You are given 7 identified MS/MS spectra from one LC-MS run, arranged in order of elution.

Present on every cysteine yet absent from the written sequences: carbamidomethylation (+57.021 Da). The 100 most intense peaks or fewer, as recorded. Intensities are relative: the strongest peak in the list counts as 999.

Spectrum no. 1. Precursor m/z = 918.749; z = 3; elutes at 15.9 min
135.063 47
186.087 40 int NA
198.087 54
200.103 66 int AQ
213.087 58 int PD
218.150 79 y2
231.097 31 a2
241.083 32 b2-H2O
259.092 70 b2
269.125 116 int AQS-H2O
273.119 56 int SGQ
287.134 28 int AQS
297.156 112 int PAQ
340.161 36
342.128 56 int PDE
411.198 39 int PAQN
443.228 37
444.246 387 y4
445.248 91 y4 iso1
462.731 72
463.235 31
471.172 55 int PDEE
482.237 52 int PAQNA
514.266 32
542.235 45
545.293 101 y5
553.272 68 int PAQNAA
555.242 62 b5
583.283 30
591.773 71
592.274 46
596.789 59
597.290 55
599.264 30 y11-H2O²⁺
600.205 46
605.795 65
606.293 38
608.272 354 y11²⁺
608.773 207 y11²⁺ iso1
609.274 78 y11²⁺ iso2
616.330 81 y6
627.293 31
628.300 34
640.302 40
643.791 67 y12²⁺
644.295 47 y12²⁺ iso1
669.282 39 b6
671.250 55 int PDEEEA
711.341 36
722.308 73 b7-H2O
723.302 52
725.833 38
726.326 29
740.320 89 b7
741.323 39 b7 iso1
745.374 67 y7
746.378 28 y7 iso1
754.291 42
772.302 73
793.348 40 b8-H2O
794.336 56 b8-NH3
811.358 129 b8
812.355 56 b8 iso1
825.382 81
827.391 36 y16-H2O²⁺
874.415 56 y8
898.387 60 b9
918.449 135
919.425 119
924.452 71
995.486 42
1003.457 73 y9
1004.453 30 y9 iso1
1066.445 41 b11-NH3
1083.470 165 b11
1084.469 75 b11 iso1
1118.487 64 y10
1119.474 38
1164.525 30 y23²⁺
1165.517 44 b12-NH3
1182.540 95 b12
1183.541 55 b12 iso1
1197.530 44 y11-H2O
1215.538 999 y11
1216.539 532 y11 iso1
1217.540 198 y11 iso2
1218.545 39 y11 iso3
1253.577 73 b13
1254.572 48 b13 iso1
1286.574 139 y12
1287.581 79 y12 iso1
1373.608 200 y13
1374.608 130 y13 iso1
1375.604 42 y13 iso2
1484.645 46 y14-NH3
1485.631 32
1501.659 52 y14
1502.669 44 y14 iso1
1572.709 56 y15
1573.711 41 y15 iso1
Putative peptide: EEPAQNAASGQVAQSAPDEEEATPEAK
Posterior probability: 99%
Modified residues: none; Formula: C112H176N32O49; Intensity explained: 80%; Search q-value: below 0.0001; Neutral mass: 2753.225 Da; Order not fixed by the main ion series: P3-A4, G10-Q11, P24-E25, A26-K27

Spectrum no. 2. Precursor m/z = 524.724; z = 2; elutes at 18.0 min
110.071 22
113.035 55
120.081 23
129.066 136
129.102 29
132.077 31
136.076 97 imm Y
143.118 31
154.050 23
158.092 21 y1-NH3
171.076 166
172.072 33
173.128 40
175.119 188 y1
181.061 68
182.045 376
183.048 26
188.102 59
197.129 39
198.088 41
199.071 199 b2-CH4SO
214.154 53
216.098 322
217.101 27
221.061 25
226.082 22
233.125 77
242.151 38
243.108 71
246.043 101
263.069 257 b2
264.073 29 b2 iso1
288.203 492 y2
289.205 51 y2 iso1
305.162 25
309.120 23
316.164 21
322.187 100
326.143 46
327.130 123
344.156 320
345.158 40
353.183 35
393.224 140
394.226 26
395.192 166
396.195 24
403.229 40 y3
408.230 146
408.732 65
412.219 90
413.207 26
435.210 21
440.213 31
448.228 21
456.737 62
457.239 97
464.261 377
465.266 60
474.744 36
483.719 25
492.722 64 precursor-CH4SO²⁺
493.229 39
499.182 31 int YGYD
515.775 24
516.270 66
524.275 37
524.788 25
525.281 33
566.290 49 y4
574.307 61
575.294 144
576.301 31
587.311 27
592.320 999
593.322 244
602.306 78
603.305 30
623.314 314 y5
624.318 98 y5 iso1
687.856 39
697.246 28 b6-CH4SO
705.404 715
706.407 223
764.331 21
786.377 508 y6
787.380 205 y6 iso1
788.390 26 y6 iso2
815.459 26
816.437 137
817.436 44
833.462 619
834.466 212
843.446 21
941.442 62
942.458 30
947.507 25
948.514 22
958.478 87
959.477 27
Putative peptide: DM[Oxidation]YGYDIR
Posterior probability: 99%
Modified residues: oxidation on M2; Formula: C45H65N11O16S; Intensity explained: 25%; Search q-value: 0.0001; Neutral mass: 1047.433 Da; Order not fixed by the main ion series: D1-M2

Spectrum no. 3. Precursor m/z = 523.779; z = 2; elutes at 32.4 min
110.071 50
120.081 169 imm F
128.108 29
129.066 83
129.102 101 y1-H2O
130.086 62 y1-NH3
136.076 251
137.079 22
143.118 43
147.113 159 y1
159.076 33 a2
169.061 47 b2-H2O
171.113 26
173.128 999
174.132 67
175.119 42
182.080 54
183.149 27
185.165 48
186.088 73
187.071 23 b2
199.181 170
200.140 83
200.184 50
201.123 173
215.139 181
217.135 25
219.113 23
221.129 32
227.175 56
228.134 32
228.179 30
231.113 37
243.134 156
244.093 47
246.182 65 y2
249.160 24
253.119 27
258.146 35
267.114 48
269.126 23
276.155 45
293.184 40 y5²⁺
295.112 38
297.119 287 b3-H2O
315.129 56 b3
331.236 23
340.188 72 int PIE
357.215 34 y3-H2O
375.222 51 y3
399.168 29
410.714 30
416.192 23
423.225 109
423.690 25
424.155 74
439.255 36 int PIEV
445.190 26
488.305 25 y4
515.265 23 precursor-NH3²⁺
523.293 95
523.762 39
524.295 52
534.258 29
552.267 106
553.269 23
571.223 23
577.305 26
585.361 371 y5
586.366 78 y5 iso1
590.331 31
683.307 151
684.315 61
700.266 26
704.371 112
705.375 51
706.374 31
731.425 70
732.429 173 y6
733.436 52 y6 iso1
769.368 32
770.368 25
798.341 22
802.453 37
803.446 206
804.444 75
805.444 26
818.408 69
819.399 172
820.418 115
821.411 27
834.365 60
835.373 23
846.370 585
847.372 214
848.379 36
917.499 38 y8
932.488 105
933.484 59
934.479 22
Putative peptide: EGQFPIEVK
Posterior probability: 99%
Modified residues: none; Formula: C48H75N11O15; Intensity explained: 24%; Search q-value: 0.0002; Neutral mass: 1045.543 Da; Order not fixed by the main ion series: none
Looks chimeric with: SIYMEFEK (2+), giving 201.123 b2; 276.155 y2; 423.225 y3; 552.267 y4; 683.307 y5; 846.370 y6

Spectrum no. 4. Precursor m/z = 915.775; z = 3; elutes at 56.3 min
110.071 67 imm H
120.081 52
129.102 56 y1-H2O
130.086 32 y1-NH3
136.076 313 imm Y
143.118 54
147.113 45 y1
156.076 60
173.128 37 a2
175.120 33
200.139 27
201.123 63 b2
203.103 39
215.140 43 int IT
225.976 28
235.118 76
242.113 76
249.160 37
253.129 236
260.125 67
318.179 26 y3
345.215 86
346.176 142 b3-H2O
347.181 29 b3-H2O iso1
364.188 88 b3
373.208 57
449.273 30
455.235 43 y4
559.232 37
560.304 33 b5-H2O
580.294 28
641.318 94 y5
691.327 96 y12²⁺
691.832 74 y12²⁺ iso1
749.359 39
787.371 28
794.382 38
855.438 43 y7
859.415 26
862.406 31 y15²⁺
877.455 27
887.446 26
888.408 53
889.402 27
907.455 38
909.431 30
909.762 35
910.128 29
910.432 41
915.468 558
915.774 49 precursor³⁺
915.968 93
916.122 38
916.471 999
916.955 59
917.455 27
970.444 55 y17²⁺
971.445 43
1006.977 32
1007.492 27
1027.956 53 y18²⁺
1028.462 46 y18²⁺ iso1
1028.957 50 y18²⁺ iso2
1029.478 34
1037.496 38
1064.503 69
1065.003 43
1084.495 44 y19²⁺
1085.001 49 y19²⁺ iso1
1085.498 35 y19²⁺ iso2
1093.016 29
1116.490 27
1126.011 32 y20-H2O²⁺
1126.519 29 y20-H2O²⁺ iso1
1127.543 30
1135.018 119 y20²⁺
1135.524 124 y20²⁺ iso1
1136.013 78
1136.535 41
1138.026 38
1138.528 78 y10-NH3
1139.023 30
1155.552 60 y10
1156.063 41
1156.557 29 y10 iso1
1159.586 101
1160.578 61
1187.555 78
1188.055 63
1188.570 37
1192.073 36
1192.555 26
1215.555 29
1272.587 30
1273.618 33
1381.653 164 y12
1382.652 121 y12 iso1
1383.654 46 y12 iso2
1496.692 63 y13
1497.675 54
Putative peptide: LSYITLDTDNIDPEGNETIWHNGK
Posterior probability: 99%
Modified residues: none; Formula: C120H181N31O43; Intensity explained: 37%; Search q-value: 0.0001; Protein match: Dimethylglycine dehydrogenase, mitochondrial (DMGDH, A0A2U9B9R3); Species: Scophthalmus maximus; Neutral mass: 2744.303 Da; Order not fixed by the main ion series: L1-S2, T8-D9, N10-I11, P13-E14, G15-E17, T18-I19, N22-G23

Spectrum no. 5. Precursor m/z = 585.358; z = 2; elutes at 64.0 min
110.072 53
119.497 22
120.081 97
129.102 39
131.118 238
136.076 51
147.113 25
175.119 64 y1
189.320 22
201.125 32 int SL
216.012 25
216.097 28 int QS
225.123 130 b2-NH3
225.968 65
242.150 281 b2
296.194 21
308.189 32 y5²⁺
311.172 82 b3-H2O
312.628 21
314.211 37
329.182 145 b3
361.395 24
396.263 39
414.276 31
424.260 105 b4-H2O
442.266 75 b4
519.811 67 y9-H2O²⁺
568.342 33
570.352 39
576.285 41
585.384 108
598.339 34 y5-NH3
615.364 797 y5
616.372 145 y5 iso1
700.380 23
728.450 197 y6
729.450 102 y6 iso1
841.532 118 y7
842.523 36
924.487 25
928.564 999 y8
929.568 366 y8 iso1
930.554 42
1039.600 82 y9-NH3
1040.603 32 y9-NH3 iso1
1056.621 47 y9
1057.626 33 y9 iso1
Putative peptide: IQSLIPVMLR
Posterior probability: 99%
Modified residues: none; Formula: C53H96N14O13S; Intensity explained: 78%; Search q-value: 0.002; Neutral mass: 1168.701 Da; Order not fixed by the main ion series: P6-L9

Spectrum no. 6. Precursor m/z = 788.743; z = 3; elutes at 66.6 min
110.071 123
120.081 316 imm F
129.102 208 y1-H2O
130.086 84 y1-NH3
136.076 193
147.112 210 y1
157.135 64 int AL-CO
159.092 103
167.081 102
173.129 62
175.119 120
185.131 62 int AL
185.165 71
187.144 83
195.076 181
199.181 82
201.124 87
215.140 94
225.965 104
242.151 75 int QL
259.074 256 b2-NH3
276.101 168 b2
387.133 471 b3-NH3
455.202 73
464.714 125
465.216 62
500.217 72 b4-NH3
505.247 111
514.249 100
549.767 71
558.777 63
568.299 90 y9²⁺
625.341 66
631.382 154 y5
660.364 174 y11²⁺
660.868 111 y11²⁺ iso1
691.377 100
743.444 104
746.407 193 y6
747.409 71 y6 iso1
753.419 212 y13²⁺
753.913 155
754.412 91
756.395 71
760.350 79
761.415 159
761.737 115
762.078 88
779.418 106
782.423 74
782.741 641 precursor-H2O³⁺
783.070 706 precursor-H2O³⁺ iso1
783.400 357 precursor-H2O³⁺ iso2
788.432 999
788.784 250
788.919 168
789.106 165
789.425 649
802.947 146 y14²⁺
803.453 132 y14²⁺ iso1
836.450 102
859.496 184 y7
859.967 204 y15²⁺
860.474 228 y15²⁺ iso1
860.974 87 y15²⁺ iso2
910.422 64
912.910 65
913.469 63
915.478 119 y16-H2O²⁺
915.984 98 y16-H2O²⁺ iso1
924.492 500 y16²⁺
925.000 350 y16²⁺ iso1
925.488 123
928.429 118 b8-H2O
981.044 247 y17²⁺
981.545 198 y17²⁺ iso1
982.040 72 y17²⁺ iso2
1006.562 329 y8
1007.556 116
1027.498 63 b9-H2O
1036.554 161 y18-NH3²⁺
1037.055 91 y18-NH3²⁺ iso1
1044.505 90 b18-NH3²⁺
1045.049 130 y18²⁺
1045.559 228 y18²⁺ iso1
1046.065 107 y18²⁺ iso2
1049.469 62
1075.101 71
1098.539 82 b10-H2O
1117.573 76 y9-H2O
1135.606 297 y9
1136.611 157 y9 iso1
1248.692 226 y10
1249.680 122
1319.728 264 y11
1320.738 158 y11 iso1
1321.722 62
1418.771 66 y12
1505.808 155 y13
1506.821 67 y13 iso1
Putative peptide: QM[Oxidation]QLENVSVALEFLDKENIK
Posterior probability: 99%
Modified residues: oxidation on M2; Formula: C103H170N26O35S; Intensity explained: 62%; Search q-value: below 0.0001; Neutral mass: 2363.207 Da; Order not fixed by the main ion series: Q1-M2, K16-I19

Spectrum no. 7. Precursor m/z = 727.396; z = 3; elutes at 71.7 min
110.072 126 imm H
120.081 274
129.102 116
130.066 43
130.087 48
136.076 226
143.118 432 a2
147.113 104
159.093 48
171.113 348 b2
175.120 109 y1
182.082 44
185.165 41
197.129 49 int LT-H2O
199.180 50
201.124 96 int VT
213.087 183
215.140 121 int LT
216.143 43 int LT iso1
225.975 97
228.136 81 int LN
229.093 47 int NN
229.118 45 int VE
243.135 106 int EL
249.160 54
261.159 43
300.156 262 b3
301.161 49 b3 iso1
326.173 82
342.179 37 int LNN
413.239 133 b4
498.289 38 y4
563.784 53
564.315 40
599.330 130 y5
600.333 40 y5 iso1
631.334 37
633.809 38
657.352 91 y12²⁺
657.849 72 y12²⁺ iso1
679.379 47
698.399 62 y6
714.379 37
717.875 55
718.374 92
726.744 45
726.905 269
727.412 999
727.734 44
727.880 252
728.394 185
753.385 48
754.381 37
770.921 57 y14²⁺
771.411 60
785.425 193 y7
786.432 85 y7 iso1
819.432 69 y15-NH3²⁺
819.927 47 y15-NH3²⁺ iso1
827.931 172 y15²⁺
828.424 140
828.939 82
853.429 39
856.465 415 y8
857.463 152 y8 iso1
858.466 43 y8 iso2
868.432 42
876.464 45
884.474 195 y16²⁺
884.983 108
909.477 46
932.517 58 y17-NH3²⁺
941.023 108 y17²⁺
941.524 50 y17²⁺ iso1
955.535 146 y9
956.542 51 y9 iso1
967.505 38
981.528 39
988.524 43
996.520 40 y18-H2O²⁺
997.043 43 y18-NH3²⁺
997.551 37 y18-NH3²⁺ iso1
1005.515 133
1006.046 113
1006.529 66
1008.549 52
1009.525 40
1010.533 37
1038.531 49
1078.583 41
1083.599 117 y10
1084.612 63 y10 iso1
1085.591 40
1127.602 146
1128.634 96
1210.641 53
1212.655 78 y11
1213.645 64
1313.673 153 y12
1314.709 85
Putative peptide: AVELLNNLTEQVASVTSHVR
Posterior probability: 99%
Modified residues: none; Formula: C93H158N28O32; Intensity explained: 47%; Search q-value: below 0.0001; Neutral mass: 2179.166 Da; Order not fixed by the main ion series: A1-V2, N7-L8, S17-V19

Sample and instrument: organism=Scophthalmus maximus. Experimental condition: material: liver lipid droplets; time: 48 hours post-injection; treatment: PBS injection (control). Protein cleavage by trypsin. Acquisition details: instrument Q Exactive HF, fragmentation HCD.